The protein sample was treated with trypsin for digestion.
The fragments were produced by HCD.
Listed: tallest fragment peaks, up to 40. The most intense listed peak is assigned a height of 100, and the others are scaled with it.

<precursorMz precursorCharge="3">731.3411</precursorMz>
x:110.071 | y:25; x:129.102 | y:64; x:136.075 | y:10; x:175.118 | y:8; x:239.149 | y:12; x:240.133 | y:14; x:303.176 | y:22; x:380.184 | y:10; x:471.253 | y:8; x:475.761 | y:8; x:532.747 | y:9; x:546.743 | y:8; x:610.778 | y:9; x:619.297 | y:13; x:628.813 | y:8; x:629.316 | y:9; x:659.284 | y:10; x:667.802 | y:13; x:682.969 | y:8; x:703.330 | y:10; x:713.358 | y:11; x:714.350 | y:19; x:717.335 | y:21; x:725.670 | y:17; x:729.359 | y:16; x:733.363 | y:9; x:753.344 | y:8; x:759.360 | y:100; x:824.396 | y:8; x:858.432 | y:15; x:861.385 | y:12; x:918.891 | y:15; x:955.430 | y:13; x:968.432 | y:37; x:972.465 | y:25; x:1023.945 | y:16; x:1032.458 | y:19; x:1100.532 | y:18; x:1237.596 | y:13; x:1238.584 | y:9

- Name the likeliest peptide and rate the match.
  1. KQVDSEHMHQNVPTEEQR | almost certain

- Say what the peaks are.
  175.118 is y(1), 303.176 is y(2), 759.360 is y(6), 380.184 is y(6)++, 858.432 is y(7), 972.465 is y(8), 1100.532 is y(9), 1237.596 is y(10), 619.297 is y(10)++, 753.344 is y(12)++, 861.385 is y(14)++, 918.891 is y(15)++, 968.432 is y(16)++, 1032.458 is y(17)++, 471.253 is b(4), 824.396 is b(7), 955.430 is b(8), 546.743 is b(9)++, 610.778 is b(10)++, 667.802 is b(11)++, 717.335 is b(12)++, 1023.945 is y(17)-NH3++, 239.149 is b(2)-H2O, 240.133 is b(2)-NH3, 659.284 is b(11)-NH3++, 725.670 is precursor-NH3+++, 110.071 is Imm-H

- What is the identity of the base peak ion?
  m/z 759.360 is y(6): the last 6 residues (PTEEQR), charge 1+.

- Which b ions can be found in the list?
  b4, b7, b8, b9, b10, b11 and b12.